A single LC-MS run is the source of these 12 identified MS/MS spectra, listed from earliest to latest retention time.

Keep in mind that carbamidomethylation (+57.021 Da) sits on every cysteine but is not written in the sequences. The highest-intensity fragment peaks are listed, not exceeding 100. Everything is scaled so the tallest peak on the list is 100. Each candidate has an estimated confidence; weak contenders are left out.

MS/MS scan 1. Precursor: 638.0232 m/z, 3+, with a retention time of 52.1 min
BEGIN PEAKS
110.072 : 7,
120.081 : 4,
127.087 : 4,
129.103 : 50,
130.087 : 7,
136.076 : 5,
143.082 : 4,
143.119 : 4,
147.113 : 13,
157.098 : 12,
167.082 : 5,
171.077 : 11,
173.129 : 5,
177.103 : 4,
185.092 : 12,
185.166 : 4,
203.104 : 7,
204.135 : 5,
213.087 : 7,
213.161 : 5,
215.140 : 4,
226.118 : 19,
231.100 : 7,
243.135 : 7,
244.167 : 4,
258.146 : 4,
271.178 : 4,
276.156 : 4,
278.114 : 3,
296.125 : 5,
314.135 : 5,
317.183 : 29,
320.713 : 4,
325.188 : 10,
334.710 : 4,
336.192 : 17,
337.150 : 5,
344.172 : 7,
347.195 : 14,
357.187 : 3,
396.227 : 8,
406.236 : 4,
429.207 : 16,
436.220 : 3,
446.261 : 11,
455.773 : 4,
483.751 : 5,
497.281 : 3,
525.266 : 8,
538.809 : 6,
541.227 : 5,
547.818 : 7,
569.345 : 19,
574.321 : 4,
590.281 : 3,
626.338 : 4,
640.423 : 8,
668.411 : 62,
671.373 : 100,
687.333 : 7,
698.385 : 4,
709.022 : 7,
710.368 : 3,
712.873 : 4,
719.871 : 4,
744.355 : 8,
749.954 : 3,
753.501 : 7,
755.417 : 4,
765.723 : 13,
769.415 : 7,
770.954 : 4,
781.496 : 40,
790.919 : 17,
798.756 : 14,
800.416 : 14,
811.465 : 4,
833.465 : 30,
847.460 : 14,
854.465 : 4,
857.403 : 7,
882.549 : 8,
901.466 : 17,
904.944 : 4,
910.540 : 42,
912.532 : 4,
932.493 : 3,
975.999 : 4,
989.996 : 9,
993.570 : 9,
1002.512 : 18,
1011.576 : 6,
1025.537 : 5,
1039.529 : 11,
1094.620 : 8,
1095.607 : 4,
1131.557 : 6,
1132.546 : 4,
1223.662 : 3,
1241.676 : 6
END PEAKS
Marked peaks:
y_1-H2O	129.10
y_1-NH3	130.09
y_1	147.11
internal TT-H2O	185.09
internal IV-CO	185.17
internal TT	203.10
internal ET-H2O	213.09
internal IV	213.16
internal LE-CO	215.14
internal PQ	226.12
internal ET	231.10
internal LE	243.14
y_2-H2O	258.15
y_2	276.16
internal PQV	325.19
b_6^2	334.71
y_6^2	336.19
y_3	347.20
b_3	357.19
internal PQVA	396.23
y_4	446.26
b_8^2	455.77
internal PQVAE	525.27
b_10-H2O^2	547.82
b_5	569.35
y_5	574.32
b_6	668.41
y_6	671.37
a_7	753.50
b_7	781.50
y_7	800.42
a_8	882.55
y_8	901.47
b_8	910.54
b_9-H2O	993.57
y_9	1002.51
b_9	1011.58
b_10-H2O	1094.62
b_10-NH3	1095.61
y_10	1131.56
b_11-H2O	1223.66
b_11	1241.68
Possible peptides: {"AERIVVLETTEPQVAEK": "99%"}
Precursor neutral mass: 1911.048 Da

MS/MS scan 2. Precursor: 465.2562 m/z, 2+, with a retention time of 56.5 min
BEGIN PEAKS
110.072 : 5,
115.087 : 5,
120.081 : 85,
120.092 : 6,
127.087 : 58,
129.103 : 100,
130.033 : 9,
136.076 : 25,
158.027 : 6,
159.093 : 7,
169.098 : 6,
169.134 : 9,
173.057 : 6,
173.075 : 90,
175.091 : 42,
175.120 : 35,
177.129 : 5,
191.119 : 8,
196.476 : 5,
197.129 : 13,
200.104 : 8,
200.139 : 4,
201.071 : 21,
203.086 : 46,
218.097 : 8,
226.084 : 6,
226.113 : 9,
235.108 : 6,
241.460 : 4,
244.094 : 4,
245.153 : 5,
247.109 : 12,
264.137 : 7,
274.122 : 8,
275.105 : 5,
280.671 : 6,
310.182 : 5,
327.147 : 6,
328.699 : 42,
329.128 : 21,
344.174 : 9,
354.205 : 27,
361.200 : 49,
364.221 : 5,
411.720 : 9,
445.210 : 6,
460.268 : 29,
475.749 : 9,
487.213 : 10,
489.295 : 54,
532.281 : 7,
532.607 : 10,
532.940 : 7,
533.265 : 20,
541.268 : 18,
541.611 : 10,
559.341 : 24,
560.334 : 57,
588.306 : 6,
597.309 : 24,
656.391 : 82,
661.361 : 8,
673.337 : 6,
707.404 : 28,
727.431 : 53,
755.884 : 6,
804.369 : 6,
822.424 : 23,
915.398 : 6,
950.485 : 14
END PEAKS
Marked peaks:
imm. W	159.09
a_2	175.09
y_1	175.12
b_2	203.09
b_3	274.12
y_5^2	328.70
y_2-NH3	344.17
y_2	361.20
y_6^2	364.22
y_3	460.27
y_4	559.34
y_5	656.39
y_6	727.43
Possible peptides: {"AMAPVVWR": "99%"}
Precursor neutral mass: 928.498 Da

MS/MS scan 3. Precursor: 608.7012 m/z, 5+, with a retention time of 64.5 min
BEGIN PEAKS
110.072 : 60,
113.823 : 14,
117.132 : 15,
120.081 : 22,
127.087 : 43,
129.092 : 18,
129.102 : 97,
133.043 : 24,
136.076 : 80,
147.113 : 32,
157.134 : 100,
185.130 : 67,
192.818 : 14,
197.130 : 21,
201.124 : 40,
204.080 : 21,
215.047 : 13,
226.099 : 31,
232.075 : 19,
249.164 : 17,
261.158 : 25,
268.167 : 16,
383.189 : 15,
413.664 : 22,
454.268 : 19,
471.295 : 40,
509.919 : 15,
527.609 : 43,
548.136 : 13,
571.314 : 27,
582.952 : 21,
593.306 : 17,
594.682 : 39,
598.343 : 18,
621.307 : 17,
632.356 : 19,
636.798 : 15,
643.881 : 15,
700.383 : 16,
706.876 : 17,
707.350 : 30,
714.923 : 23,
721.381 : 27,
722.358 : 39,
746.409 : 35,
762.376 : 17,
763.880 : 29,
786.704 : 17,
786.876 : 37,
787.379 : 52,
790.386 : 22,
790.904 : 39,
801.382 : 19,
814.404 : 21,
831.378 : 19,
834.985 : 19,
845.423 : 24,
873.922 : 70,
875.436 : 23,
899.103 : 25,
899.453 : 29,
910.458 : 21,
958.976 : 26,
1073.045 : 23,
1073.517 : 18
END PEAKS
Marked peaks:
imm. H	110.07
y_1-H2O	129.10
imm. C(cam)	133.04
imm. Y	136.08
y_1	147.11
a_2	157.13
b_2	185.13
y_2	261.16
y_4-NH3	454.27
y_4	471.30
y_14^3	582.95
y_11^2	707.35
y_12^2	763.88
y_13^2	845.42
y_14^2	873.92
y_22^3	875.44
y_23^3	899.10
y_16^2	958.98
y_18^2	1073.05
Possible peptides: {"LACAENHVDLGLGYLCHLHEEHPINK": "90%"}
Precursor neutral mass: 3038.470 Da

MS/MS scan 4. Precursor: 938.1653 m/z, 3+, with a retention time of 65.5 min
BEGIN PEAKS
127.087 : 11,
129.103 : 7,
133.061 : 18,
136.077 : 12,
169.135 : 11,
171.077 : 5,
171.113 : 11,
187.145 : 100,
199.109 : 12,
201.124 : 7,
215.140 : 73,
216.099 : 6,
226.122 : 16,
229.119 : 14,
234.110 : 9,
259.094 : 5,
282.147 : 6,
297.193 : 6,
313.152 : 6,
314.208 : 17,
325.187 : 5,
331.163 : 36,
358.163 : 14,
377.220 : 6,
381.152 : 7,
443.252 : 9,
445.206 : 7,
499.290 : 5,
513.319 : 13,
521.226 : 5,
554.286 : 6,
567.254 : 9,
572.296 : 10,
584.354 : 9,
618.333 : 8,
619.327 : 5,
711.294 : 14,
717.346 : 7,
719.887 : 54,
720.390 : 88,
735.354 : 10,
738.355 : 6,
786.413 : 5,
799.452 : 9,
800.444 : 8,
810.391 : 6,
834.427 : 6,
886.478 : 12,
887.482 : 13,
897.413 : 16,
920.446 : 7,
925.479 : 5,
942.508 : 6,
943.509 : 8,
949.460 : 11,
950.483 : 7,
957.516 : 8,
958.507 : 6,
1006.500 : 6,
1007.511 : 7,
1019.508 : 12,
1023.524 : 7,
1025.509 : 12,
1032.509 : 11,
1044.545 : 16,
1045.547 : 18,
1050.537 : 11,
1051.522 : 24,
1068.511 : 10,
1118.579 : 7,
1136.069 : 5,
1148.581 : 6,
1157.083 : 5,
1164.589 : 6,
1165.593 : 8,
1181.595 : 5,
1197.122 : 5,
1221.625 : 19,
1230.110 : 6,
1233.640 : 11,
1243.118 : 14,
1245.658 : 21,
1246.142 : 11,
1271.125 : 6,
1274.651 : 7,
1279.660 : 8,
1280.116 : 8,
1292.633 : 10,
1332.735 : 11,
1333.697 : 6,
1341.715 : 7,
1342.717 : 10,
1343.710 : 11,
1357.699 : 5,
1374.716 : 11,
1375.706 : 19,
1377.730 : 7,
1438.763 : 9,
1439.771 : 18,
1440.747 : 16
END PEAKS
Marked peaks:
imm. Y	136.08
b_3	226.12
a_4	297.19
b_4	325.19
y_5	513.32
y_6	584.35
y_15^2	719.89
y_15^2+i	720.39
y_8	799.45
y_9	886.48
y_9+i	887.48
b_11	942.51
y_10	957.52
y_21-NH3^2	1006.50
y_11	1044.55
y_11+i	1045.55
y_22^2	1050.54
y_28-H2O^2	1333.70
y_14	1341.72
y_28^2	1342.72
b_15	1374.72
y_15	1438.76
Possible peptides: {"GAPVPPPPASAPAYTPPSISASSQAPAVAR": "90%"}
Precursor neutral mass: 2811.474 Da

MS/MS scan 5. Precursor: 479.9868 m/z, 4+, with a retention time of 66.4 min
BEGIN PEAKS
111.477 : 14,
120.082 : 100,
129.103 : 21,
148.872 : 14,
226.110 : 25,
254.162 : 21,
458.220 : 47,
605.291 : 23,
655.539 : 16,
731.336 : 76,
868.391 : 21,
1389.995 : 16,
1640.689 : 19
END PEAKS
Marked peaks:
imm. F	120.08
b_2	254.16
b_4	458.22
b_5	605.29
y_6	731.34
y_7	868.39
Possible peptides: {"RPM[Oxidation]GFPSLFHPMCPAR": "90%"}
Precursor neutral mass: 1915.918 Da

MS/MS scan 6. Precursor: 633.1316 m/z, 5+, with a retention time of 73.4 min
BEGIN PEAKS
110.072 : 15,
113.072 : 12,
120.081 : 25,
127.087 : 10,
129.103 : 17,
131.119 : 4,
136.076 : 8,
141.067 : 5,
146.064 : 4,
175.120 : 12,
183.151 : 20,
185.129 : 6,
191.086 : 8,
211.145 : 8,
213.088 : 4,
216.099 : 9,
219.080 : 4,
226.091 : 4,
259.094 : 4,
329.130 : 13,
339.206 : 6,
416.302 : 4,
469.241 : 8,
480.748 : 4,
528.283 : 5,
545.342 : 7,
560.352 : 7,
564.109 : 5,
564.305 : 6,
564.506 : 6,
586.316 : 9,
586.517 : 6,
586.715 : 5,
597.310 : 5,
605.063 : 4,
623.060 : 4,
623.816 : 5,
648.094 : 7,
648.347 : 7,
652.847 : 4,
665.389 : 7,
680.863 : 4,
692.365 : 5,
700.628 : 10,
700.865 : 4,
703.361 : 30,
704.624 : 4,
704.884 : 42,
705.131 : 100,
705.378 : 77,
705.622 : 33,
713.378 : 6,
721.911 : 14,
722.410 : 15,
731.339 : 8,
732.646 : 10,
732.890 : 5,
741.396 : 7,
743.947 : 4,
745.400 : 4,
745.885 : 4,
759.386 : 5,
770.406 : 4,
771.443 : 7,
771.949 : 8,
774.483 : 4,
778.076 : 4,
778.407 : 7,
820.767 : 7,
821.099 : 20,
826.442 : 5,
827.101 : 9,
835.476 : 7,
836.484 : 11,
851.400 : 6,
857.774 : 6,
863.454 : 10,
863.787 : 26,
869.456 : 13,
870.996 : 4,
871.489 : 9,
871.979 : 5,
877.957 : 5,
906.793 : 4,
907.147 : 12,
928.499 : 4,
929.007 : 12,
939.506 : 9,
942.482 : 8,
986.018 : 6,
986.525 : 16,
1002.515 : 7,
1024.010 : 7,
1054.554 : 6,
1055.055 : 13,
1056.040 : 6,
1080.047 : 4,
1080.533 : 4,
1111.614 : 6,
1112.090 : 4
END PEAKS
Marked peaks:
imm. H	110.07
y_1	175.12
a_2	191.09
b_2	219.08
b_3-H2O	329.13
y_3	416.30
y_4	545.34
y_19^3	703.36
y_12^2	721.91
y_12^2+i	722.41
y_13^2	771.44
y_13^2+i	771.95
y_22^3	826.44
y_15^2	835.48
b_16-H2O^2	851.40
y_16^2	871.00
y_17^2	928.50
y_18^2	986.02
b_9	1054.55
Possible peptides: {"MSQPLQQQIHDDAGAVNSARNELIELKR": "90%"}
Precursor neutral mass: 3160.622 Da

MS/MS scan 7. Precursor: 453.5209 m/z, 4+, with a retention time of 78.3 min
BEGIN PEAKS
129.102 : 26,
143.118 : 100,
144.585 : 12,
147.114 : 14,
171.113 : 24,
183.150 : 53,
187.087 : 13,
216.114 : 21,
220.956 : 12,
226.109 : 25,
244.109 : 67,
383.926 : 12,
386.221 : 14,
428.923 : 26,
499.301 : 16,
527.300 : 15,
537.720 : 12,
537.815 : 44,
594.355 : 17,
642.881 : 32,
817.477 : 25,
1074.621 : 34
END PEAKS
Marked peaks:
y_1-H2O	129.10
a_2	143.12
y_1	147.11
b_2	171.11
internal GW-CO	216.11
internal GW	244.11
y_12^3	428.92
a_5	499.30
b_5	527.30
y_10^2	537.82
y_11^2	594.36
y_12^2	642.88
y_7	817.48
y_10	1074.62
Possible peptides: {"GIGWIPIGSLDVEKAKK": "90%"}
Precursor neutral mass: 1810.054 Da

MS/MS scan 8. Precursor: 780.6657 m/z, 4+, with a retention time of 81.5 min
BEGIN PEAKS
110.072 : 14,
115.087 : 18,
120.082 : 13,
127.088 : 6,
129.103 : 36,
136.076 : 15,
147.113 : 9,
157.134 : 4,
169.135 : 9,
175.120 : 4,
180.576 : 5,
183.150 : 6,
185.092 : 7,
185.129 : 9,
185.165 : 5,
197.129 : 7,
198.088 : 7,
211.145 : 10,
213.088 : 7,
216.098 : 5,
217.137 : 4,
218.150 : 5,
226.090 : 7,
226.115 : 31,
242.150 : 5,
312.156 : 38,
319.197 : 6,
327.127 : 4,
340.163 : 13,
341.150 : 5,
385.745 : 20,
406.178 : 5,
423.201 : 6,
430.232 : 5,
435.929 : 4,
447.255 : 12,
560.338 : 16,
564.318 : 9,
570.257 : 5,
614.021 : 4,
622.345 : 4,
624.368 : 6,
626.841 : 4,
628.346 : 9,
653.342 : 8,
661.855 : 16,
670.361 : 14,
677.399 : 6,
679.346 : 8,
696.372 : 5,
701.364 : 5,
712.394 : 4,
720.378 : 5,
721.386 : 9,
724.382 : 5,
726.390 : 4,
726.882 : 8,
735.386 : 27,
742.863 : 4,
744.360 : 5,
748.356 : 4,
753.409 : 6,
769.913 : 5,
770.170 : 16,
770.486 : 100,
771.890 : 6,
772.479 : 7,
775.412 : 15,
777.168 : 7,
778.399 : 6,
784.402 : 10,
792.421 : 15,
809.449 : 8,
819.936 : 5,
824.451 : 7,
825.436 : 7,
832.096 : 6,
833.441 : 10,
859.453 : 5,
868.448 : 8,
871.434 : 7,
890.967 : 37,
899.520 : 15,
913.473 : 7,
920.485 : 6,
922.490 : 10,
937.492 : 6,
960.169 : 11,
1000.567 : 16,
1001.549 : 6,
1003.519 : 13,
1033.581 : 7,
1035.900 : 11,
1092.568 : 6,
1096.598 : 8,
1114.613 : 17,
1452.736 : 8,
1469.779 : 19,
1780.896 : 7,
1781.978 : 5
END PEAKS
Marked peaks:
imm. H	110.07
imm. F	120.08
y_1-H2O	129.10
y_1	147.11
a_2	157.13
internal PV-CO	169.14
internal PL-CO	183.15
internal DP-CO	185.09
b_2	185.13
internal PV	197.13
internal NT-H2O	198.09
internal PL	211.15
internal DP	213.09
internal NT	216.10
y_2	218.15
internal IQ	242.15
internal PVD	312.16
y_3	319.20
internal PQN	340.16
y_7^2	385.75
y_4-NH3	430.23
y_4	447.26
y_5	560.34
b_5	564.32
internal PLIQTA	624.37
b_12-NH3^2	653.34
b_12^2	661.86
y_12^2	670.36
b_6	677.40
b_13-H2O^2	726.39
b_13-NH3^2	726.88
b_13^2	735.39
y_7	770.49
b_14-NH3^2	775.41
b_7	792.42
b_15-H2O^2	824.45
b_15^2	833.44
b_16^2	890.97
y_8	899.52
y_9	1000.57
b_18^2	1003.52
y_10-H2O	1096.60
y_10	1114.61
b_13-NH3	1452.74
b_13	1469.78
b_16	1780.90
Possible peptides: {"IAIEHLDKISDSFPVDPQNTEPLIQTAK": "99%"}
Precursor neutral mass: 3118.634 Da

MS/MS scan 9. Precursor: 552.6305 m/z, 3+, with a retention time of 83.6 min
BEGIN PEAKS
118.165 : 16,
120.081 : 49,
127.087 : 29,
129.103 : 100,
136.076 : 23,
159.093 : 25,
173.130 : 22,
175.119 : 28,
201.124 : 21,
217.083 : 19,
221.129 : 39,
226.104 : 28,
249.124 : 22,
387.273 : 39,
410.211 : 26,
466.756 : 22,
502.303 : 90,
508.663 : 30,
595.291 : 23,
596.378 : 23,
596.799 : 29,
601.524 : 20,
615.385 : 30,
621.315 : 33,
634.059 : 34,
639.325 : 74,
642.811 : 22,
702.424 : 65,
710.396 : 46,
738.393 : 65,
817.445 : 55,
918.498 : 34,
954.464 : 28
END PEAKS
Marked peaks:
imm. F	120.08
internal VT-CO	173.13
y_1	175.12
internal VT	201.12
internal TD	217.08
internal FT-CO	221.13
internal FT	249.12
y_3	387.27
y_4	502.30
y_5	615.39
b_5-H2O	621.32
b_5	639.33
y_6	702.42
a_6	710.40
b_6	738.39
y_7	817.45
y_8	918.50
b_8	954.46
Possible peptides: {"FRFTSVTDSLDLVR": "99%"}
Precursor neutral mass: 1654.870 Da

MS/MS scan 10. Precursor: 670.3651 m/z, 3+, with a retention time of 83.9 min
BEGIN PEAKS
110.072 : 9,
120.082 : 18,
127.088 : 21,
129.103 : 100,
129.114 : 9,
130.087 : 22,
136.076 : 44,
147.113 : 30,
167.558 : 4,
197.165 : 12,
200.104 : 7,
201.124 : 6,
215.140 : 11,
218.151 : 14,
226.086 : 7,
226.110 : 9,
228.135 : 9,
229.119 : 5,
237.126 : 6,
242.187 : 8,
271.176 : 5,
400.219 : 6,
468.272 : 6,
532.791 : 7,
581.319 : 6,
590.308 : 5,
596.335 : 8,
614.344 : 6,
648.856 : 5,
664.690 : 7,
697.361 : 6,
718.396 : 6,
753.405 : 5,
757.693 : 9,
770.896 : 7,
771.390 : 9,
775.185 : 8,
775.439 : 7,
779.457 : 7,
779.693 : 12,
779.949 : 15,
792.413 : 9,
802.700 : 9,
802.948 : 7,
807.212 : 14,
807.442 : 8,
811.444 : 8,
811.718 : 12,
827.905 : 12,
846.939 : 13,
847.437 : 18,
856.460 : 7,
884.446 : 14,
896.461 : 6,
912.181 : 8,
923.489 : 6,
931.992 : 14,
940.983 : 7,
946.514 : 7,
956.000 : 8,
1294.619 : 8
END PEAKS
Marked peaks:
imm. F	120.08
y_1-H2O	129.10
imm. R	129.11
y_1-NH3	130.09
y_1	147.11
y_2-NH3	201.12
y_2	218.15
b_2	242.19
y_8^2	468.27
y_9^2	532.79
y_10^2	590.31
precursor-NH3^3	664.69
y_12^2	697.36
y_13^2	770.90
y_14^2	827.91
b_14^2	846.94
b_14^2+i	847.44
y_15^2	884.45
b_15^2	896.46
b_16-NH3^2	923.49
b_16^2	931.99
y_16^2	940.98
y_11	1294.62
Possible peptides: {"KLLNFVDDESFIRDVAK": "99%"}
Precursor neutral mass: 2008.073 Da

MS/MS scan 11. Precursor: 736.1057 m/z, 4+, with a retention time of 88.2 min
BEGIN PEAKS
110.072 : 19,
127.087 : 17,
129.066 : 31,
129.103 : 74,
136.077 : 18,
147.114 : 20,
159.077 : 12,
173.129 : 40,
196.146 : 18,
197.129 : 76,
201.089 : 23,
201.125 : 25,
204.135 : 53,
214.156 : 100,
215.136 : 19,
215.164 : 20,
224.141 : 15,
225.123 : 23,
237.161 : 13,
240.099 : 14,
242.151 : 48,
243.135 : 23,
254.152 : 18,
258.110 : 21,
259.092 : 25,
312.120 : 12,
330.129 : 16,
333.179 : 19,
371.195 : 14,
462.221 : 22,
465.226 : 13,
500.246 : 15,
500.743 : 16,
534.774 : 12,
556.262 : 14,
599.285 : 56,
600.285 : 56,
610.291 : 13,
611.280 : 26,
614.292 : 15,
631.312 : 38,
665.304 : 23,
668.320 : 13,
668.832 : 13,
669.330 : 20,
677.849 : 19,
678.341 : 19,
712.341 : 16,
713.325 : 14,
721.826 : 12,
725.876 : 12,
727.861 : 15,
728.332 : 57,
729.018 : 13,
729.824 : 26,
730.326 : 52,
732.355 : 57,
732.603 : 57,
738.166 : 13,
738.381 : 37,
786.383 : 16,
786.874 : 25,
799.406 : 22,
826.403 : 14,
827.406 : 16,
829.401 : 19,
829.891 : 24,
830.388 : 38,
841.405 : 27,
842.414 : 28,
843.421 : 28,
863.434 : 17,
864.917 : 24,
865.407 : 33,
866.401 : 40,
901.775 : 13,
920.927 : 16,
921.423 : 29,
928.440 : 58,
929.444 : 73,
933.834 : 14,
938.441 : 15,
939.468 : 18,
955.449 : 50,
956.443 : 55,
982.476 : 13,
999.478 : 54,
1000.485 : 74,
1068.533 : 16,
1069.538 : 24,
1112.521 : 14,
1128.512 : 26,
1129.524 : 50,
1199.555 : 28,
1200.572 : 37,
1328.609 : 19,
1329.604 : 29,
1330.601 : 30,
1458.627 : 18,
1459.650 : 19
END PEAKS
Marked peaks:
imm. H	110.07
y_1-H2O	129.10
y_1	147.11
y_2	204.14
a_2	214.16
b_2-H2O	224.14
b_2-NH3	225.12
b_2	242.15
internal EEA-H2O	312.12
internal EEA	330.13
y_3	333.18
b_3	371.20
y_4	462.22
y_9^2	500.25
y_9^2+i	500.74
b_9-NH3^2	534.77
y_10-NH3^2	556.26
y_5	599.29
y_11^2	600.29
b_5-H2O	610.29
b_5-NH3	611.28
y_6	728.33
b_6-H2O	738.38
b_7-NH3	826.40
b_22^3	827.41
y_15^2	829.40
y_7	841.41
y_7+i	842.41
b_7	843.42
b_15-NH3^2	863.43
y_16^2	864.92
y_8	928.44
y_25^3	938.44
b_8-NH3	955.45
y_9	999.48
b_9-NH3	1068.53
y_10	1128.51
y_11	1199.56
y_12	1328.61
y_12+i	1329.60
y_12+2i	1330.60
Possible peptides: {"QIEQEKSELQASLEEAEASLEHEEGK": "99%"}
Precursor neutral mass: 2940.394 Da

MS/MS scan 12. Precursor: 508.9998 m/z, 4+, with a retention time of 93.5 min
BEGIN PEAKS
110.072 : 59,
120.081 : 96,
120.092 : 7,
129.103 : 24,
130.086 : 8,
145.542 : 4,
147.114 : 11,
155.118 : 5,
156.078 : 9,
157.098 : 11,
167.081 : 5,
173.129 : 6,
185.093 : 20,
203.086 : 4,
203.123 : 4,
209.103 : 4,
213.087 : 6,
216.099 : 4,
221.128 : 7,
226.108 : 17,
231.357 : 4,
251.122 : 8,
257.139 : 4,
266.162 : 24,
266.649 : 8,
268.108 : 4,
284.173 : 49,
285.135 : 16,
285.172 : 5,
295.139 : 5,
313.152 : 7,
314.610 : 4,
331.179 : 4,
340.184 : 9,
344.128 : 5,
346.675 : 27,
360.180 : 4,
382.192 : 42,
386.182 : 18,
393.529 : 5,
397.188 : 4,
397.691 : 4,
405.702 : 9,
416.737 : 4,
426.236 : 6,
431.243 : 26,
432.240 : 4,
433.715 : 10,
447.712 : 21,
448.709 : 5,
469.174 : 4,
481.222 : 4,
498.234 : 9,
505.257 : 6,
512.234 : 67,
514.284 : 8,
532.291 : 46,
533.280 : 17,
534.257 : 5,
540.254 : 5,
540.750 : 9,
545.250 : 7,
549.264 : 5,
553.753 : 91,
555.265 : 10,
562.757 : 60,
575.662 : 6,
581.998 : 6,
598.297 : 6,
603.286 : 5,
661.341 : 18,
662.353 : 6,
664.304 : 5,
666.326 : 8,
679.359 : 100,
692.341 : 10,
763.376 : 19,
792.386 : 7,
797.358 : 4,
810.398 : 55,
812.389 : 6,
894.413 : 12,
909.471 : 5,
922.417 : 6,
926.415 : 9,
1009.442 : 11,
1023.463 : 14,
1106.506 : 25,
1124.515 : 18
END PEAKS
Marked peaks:
imm. H	110.07
imm. F	120.08
y_1-H2O	129.10
y_1-NH3	130.09
y_1	147.11
a_2	157.10
b_2-H2O	167.08
b_2	185.09
internal AM	203.09
internal HA	209.10
internal SQ	216.10
internal FH-CO	257.14
y_2-H2O	266.16
y_4^2	266.65
y_2	284.17
internal FH	285.14
b_3-H2O	295.14
b_3	313.15
y_5-H2O^2	331.18
y_5^2	340.18
b_6^2	346.68
b_7^2	382.19
internal TFH	386.18
y_6-NH3^2	397.19
y_6-NH3^2+i	397.69
y_6^2	405.70
b_4	426.24
y_3	431.24
b_8^2	447.71
b_9^2	512.23
y_4-H2O	514.28
y_4	532.29
b_10-H2O^2	553.75
b_10^2	562.76
b_11-H2O^2	603.29
y_5-H2O	661.34
y_5	679.36
b_6	692.34
b_7	763.38
y_6-H2O	792.39
y_6	810.40
b_8	894.41
y_7	909.47
b_9	1023.46
b_10-H2O	1106.51
b_10	1124.52
Possible peptides: {"PSQLEHAMETVMFTFHK": "99%"}
Precursor neutral mass: 2031.970 Da

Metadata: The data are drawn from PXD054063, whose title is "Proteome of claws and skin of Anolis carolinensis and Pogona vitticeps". The study covers Anolis carolinensis and Pogona vitticeps. Sample conditions: material: back skin. Proteolysis: trypsin. Mass spectrometer Orbitrap Exploris 480, fragmentation HCD.